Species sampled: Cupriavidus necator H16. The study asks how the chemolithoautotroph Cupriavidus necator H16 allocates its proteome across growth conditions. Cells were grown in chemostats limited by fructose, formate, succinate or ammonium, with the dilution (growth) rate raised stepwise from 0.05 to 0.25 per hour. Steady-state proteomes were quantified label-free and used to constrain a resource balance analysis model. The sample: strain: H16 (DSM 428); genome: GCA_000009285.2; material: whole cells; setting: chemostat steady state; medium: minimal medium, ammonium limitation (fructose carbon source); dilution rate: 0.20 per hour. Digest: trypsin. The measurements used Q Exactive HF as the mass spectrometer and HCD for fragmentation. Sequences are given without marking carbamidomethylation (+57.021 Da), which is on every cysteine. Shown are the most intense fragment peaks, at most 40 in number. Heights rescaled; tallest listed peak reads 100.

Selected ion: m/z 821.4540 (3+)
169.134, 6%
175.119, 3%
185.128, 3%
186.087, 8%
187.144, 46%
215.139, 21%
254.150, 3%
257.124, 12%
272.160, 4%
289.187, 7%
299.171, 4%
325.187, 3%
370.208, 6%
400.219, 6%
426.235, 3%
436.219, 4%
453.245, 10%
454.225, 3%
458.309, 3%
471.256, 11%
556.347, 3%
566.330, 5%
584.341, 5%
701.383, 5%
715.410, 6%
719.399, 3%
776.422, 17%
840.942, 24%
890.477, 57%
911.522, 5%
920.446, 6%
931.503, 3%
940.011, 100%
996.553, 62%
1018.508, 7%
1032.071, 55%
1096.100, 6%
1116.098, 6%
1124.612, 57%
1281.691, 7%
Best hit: TLGQAIVVENRPGAGGNIGAELVAR (99%)
Formula: C105H180N34O34; Error: +0.0 ppm; Explained intensity: 93%; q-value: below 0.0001; Observed mass: 2461.340 Da; Order taken from the database: T1-L2, P12-I18, G19-E21, L22-A24
Interpreted peaks:
169.134, 6% (n/a)
175.119, 3% (y1+)
185.128, 3% (internal-AI)
186.087, 8% (internal-GQ)
187.144, 46% (a2+)
215.139, 21% (b2+)
254.150, 3% (b3-H2O+)
257.124, 12% (internal-GQA)
272.160, 4% (b3+)
289.187, 7% (n/a)
299.171, 4% (internal-LGQ)
325.187, 3% (n/a)
370.208, 6% (internal-LGQA)
400.219, 6% (b4+)
426.235, 3% (n/a)
436.219, 4% (n/a)
453.245, 10% (b5-H2O+)
454.225, 3% (b5-NH3+)
458.309, 3% (y4+)
471.256, 11% (b5+)
556.347, 3% (a6+)
566.330, 5% (b6-H2O+)
584.341, 5% (b6+)
701.383, 5% (n/a)
715.410, 6% (y7+)
719.399, 3% (y15++)
776.422, 17% (y16++)
840.942, 24% (y17++)
890.477, 57% (y18++)
911.522, 5% (b9+)
920.446, 6% (n/a)
931.503, 3% (y19-NH3++)
940.011, 100% (y19++)
996.553, 62% (y20++)
1018.508, 7% (n/a)
1032.071, 55% (y21++)
1096.100, 6% (y22++)
1116.098, 6% (y23-NH3++)
1124.612, 57% (y23++)
1281.691, 7% (y14+)